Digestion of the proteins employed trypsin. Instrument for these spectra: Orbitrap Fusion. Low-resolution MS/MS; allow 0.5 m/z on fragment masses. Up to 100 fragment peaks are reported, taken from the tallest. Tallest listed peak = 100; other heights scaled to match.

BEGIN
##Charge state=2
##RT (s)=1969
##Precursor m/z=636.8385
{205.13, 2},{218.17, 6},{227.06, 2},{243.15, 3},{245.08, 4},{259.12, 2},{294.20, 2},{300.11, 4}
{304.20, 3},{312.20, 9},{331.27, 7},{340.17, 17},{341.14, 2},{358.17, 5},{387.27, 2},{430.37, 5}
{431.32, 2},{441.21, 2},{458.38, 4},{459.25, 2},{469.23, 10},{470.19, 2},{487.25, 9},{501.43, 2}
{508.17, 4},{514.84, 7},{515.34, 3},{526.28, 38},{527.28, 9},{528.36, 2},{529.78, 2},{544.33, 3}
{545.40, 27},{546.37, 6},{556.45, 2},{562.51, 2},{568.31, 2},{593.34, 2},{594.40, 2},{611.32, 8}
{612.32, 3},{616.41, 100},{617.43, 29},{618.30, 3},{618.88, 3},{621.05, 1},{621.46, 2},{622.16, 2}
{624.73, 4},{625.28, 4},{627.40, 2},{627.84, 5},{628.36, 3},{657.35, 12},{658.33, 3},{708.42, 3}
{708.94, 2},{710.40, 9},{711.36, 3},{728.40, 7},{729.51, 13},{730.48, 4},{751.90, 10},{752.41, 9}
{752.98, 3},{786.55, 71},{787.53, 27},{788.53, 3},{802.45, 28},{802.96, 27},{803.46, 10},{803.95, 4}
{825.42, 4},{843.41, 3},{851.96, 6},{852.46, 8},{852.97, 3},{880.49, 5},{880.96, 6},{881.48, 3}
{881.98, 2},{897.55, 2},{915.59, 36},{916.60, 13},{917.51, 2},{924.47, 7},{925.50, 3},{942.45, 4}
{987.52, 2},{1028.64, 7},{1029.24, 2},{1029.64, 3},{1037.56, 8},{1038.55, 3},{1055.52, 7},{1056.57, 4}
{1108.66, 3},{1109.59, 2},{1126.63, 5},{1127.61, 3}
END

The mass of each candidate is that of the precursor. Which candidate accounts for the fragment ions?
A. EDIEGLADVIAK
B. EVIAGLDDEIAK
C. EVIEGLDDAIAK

Candidate A.

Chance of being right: 99%
Ions assigned: y2 (218.17), b2-H2O (227.06), b2 (245.08), y3 (331.27), b3-H2O (340.17), b3 (358.17), y4 (430.37), y4 13C (431.32), b4-H2O (469.23), b4-H2O 13C (470.19), b4 (487.25), y10^2 (514.84), b5-H2O (526.28), b5-H2O 13C (527.28), b5 (544.33), y5 (545.40), y5 13C (546.37), y6 (616.41), y6 13C (617.43), b6 (657.35), b6 13C (658.33), b7-H2O (710.40), b7-H2O 13C (711.36), b7 (728.40), y7 (729.51), y7 13C (730.48), y8 (786.55), y8 13C (787.53), b8-H2O (825.42), b8 (843.41), y9 (915.59), y9 13C (916.60), b9-H2O (924.47), b9-H2O 13C (925.50), b9 (942.45), y10 (1028.64), b10-H2O (1037.56), b10-H2O 13C (1038.55), b10 (1055.52), b10 13C (1056.57), b11-H2O (1108.66), b11-H2O 13C (1109.59)